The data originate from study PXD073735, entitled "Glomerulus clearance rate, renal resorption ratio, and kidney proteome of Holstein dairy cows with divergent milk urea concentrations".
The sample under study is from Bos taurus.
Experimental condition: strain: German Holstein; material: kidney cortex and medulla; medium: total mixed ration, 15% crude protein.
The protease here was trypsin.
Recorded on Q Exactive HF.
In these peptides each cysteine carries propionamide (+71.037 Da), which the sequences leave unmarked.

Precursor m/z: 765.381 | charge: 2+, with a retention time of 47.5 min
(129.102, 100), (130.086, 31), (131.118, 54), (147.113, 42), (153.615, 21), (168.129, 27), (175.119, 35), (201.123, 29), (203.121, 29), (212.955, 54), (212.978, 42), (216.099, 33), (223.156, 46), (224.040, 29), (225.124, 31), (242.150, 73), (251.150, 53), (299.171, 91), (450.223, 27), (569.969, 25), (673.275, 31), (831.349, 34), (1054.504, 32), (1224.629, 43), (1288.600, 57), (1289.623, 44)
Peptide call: LQGLSSLM[+15.9949]YASESK
ID confidence: 90%
Elemental formula: C65H108N16O24S
Matched intensity: 47%
Cleavages seen: 5 of 13
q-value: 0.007
From protein: Tetratricopeptide repeat domain 39C (TTC39C, A0AAA9S2M3)
Protein's organism: Bos taurus
Measured neutral mass: 1528.747 Da
Marked peaks:
(129.102, 100) = y1-H2O, (130.086, 31) = y1-NH3, (131.118, 54) = ?, (147.113, 42) = y1, (153.615, 21) = ?, (168.129, 27) = ?, (175.119, 35) = ?, (201.123, 29) = ?, (203.121, 29) = ?, (212.955, 54) = ?, (212.978, 42) = ?, (216.099, 33) = ?, (223.156, 46) = ?, (224.040, 29) = ?, (225.124, 31) = b2-NH3, (242.150, 73) = b2, (251.150, 53) = ?, (299.171, 91) = b3, (450.223, 27) = y4, (569.969, 25) = ?, (673.275, 31) = ?, (831.349, 34) = y7, (1054.504, 32) = y10-CH4SO, (1224.629, 43) = ?, (1288.600, 57) = y12, (1289.623, 44) = ?